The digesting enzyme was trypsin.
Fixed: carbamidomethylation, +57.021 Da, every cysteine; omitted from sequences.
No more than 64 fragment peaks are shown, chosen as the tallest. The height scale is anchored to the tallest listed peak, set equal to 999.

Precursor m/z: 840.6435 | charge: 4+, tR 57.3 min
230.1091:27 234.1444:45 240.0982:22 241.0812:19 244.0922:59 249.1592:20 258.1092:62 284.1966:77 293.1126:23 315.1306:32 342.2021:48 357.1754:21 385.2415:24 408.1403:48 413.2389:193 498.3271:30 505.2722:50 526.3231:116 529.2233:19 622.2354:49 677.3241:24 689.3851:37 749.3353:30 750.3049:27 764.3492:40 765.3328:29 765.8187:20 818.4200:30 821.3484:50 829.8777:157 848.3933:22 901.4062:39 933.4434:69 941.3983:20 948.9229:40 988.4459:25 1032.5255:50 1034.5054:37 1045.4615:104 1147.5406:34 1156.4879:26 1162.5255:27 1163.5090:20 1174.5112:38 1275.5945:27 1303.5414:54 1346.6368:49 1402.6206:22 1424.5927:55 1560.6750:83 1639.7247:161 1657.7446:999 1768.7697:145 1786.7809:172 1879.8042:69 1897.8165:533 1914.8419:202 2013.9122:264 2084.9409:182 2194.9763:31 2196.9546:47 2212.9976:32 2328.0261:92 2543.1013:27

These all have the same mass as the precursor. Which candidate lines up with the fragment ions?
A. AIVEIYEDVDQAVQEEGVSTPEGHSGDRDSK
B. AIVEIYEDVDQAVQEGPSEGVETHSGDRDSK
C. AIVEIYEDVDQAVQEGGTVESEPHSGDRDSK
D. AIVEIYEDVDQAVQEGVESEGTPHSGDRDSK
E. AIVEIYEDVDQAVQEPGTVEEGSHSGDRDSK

Best fit: E
Totals of matched b and y ions: 22 for A, 22 for B, 22 for C, 22 for D and 28 for E.

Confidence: 99%
Ion assignments: 234.1444 [y2]; 240.0982 [internal-QE-18]; 244.0922 [internal-DQ]; 258.1092 [internal-QE]; 284.1966 [b3]; 293.1126 [internal-YE]; 315.1306 [internal-DQA]; 342.2021 [internal-IVE]; 357.1754 [internal-VQE]; 385.2415 [a4]; 408.1403 [internal-YED]; 413.2389 [b4]; 498.3271 [a5]; 505.2722 [y4]; 526.3231 [b5]; 677.3241 [y6]; 689.3851 [b6]; 764.3492 [y7]; 818.4200 [b7]; 901.4062 [y8]; 933.4434 [b8]; 948.9229 [y18-18^2]; 988.4459 [y9]; 1032.5255 [b9]; 1045.4615 [y10]; 1147.5406 [b10]; 1156.4879 [y11-18]; 1174.5112 [y11]; 1275.5945 [b11]; 1303.5414 [y12]; 1346.6368 [b12]; 1402.6206 [y13]; 1560.6750 [y15]; 1639.7247 [y16-18]; 1657.7446 [y16]; 1768.7697 [y17-18]; 1786.7809 [y17]; 1897.8165 [y18-17]; 1914.8419 [y18]; 2013.9122 [y19]; 2084.9409 [y20]; 2194.9763 [y21-18]; 2212.9976 [y21]; 2328.0261 [y22]